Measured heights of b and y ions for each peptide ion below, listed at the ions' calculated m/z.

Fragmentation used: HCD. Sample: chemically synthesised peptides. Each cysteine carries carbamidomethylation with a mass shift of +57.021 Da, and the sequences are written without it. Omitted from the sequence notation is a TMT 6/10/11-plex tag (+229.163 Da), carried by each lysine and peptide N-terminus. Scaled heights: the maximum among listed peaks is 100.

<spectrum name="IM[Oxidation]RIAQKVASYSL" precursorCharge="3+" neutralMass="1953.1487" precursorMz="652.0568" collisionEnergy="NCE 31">
<mz>132.102 219.134 323.699 343.254 380.241 382.197 469.229 479.789 490.290 540.266 598.348 658.418 707.952 732.940 743.471 786.987 806.458 868.518 912.034 1195.688</mz>
<intensity>29 91 22 27 7 11 7 7 7 4 7 11 16 9 13 16 7 100 9 7</intensity>
<ion>"y1" "y2" "b3 2+" "b1" "b4 2+" "y3" "y4" "b6 2+" "b2" "y5" "y9 2+" "b7 2+" "b8 2+" "y11 2+" "b9 2+" "b10 2+" "y12 2+" "b11 2+" "b12 2+" "y9"</ion>
</spectrum>

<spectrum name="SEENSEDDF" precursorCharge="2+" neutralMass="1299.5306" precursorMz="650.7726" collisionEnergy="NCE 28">
<mz>166.086 281.113 317.202 396.140 446.245 575.287 689.330 776.362 905.405 1020.432 1135.459</mz>
<intensity>100 61 91 13 20 42 87 70 73 87 82</intensity>
<ion>"y1" "y2" "b1" "y3" "b2" "b3" "b4" "b5" "b6" "b7" "b8"</ion>
</spectrum>

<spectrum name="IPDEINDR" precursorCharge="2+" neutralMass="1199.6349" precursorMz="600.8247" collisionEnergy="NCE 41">
<mz>175.119 290.146 343.254 404.189 429.701 440.307 517.273 555.334 646.315 684.377 761.342 797.461 858.395 911.504</mz>
<intensity>100 9 67 7 1 1 24 34 69 32 11 5 75 2</intensity>
<ion>"y1" "y2" "b1" "y3" "y7 2+" "b2" "y4" "b3" "y5" "b4" "y6" "b5" "y7" "b6"</ion>
</spectrum>

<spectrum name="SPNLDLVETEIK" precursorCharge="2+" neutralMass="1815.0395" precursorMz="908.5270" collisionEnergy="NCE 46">
<mz>317.202 376.276 414.255 489.360 528.298 618.402 641.382 719.450 756.409 848.493 869.493 947.561 968.561 1060.645 1097.604</mz>
<intensity>94 70 6 31 38 10 11 13 100 8 18 4 6 2 3</intensity>
<ion>"b1" "y1" "b2" "y2" "b3" "y3" "b4" "y4" "b5" "y5" "b6" "y6" "b7" "y7" "b8"</ion>
</spectrum>

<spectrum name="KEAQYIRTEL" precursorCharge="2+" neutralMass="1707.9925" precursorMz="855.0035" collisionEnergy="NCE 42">
<mz>132.102 518.293 539.818 587.428 596.361 631.377 674.411 716.471 787.508 789.456 794.441 915.566 922.499 993.536 1078.630 1122.579 1191.714</mz>
<intensity>4 17 100 36 40 17 20 37 19 17 11 41 24 41 23 21 11</intensity>
<ion>"y1" "y4" "b5 2+" "b1" "b6 2+" "y5" "b7 2+" "b2" "b3" "b9 2+" "y6" "b4" "y7" "y8" "b5" "y9" "b6"</ion>
</spectrum>

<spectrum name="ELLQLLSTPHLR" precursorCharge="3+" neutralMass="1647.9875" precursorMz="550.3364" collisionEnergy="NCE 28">
<mz>175.119 213.135 261.661 288.203 312.185 355.701 359.213 412.243 425.262 468.785 472.297 522.315 532.814 585.381 623.362 681.403 710.394 713.440 823.478 826.524 936.562 939.608 1026.640 1064.621</mz>
<intensity>4 1 16 2 5 7 2 12 3 5 19 55 1 39 21 2 100 86 35 58 14 5 1 1</intensity>
<ion>"y1" "y3 2+" "y4 2+" "y2" "y5 2+" "y6 2+" "b1" "y7 2+" "y3" "y8 2+" "b2" "y4" "y9 2+" "b3" "y5" "b10 2+" "y6" "b4" "y7" "b5" "y8" "b6" "b7" "y9"</ion>
</spectrum>

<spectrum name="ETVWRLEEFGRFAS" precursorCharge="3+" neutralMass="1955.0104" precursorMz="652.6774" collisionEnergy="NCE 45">
<mz>106.050 177.087 359.213 451.258 460.260 480.257 507.800 537.278 559.329 572.322 606.312 636.843 684.346 710.377 738.888 745.408 799.410 813.389 942.432 1055.516</mz>
<intensity>13 13 53 19 100 6 3 16 96 25 3 33 32 8 20 19 7 23 17 19</intensity>
<ion>"y1" "y2" "b1" "b5 2+" "b2" "y4" "b6 2+" "y5" "b3" "b7 2+" "y10 2+" "b8 2+" "y6" "b9 2+" "b10 2+" "b4" "y13 2+" "y7" "y8" "y9"</ion>
</spectrum>

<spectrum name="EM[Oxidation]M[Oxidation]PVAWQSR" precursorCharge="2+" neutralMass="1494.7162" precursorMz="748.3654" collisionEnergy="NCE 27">
<mz>175.119 359.213 653.284 843.447 920.442</mz>
<intensity>67 100 33 67 33</intensity>
<ion>"y1" "b1" "b3" "y7" "b6"</ion>
</spectrum>

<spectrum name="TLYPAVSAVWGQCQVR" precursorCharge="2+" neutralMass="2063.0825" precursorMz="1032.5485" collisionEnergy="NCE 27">
<mz>175.119 274.187 331.218 402.246 444.302 562.277 607.365 704.418 729.370 747.357 775.455 810.901 867.443 874.524 933.436 961.556 1103.542 1131.661 1190.573 1289.642 1317.740 1360.679 1457.732 1620.795 1733.879</mz>
<intensity>12 1 21 1 43 2 100 2 2 6 7 2 10 11 8 4 4 9 11 4 2 2 37 7 3</intensity>
<ion>"y1" "y2" "b1" "y3" "b2" "y4" "b3" "b4" "y13 2+" "y6" "b5" "y14 2+" "y15 2+" "b6" "y7" "b7" "y9" "b9" "y10" "y11" "b10" "y12" "y13" "y14" "y15"</ion>
</spectrum>

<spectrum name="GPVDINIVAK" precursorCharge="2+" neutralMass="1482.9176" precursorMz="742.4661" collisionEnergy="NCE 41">
<mz>287.192 376.276 384.244 447.313 483.313 546.381 598.340 659.465 711.424 773.508 825.467 886.592 938.551 1001.619 1037.619 1108.656 1197.740</mz>
<intensity>29 31 6 32 13 20 100 8 15 12 50 8 19 3 11 3 2</intensity>
<ion>"b1" "y1" "b2" "y2" "b3" "y3" "b4" "y4" "b5" "y5" "b6" "y6" "b7" "y7" "b8" "b9" "y9"</ion>
</spectrum>

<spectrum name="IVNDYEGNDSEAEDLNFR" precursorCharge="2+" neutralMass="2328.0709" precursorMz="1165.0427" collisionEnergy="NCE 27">
<mz>175.119 322.187 343.254 436.230 442.323 549.314 556.366 664.341 671.393 793.384 834.456 864.421 963.498 993.464 1020.520 1080.496 1134.563 1195.523 1249.590 1366.587 1465.664 1495.630 1658.693 1665.744 1780.771 1887.763</mz>
<intensity>12 7 51 9 39 90 14 23 100 5 13 23 34 6 5 69 8 5 38 17 8 5 19 4 10 4</intensity>
<ion>"y1" "y2" "b1" "y3" "b2" "y4" "b3" "y5" "b4" "y6" "b5" "y7" "b6" "y8" "b7" "y9" "b8" "y10" "b9" "y12" "b11" "y13" "y14" "b13" "b14" "y16"</ion>
</spectrum>

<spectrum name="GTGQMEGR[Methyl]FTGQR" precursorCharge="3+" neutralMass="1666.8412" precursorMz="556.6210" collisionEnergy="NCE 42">
<mz>175.119 287.192 303.178 360.199 388.239 418.230 445.261 461.247 482.752 530.774 548.272 573.319 604.308 608.315 654.832 683.343 691.336 704.360 747.372 833.402 890.424</mz>
<intensity>79 10 5 21 13 61 40 42 2 11 7 100 3 55 7 10 6 26 26 19 13</intensity>
<ion>"y1" "b1" "y2" "y3" "b2" "y7 2+" "b3" "y4" "y8 2+" "b8 2+" "y9 2+" "b4" "b9 2+" "y5" "b10 2+" "b11 2+" "y12 2+" "b5" "b12 2+" "b6" "b7"</ion>
</spectrum>

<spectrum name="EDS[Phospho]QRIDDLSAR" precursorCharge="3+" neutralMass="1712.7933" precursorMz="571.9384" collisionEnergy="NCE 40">
<mz>175.119 246.156 281.153 333.188 359.213 446.272 473.259 474.240 537.289 561.299 634.771 676.326 789.410</mz>
<intensity>100 8 2 12 16 88 5 30 34 44 3 40 22</intensity>
<ion>"y1" "y2" "y5 2+" "y3" "b1" "y4" "y8 2+" "b2" "y9 2+" "y5" "b8 2+" "y6" "y7"</ion>
</spectrum>

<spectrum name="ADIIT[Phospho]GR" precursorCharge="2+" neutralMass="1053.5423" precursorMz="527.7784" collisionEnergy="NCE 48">
<mz>175.119 232.140 301.207 416.234 529.318 642.402</mz>
<intensity>37 15 10 100 28 4</intensity>
<ion>"y1" "y2" "b1" "b2" "b3" "b4"</ion>
</spectrum>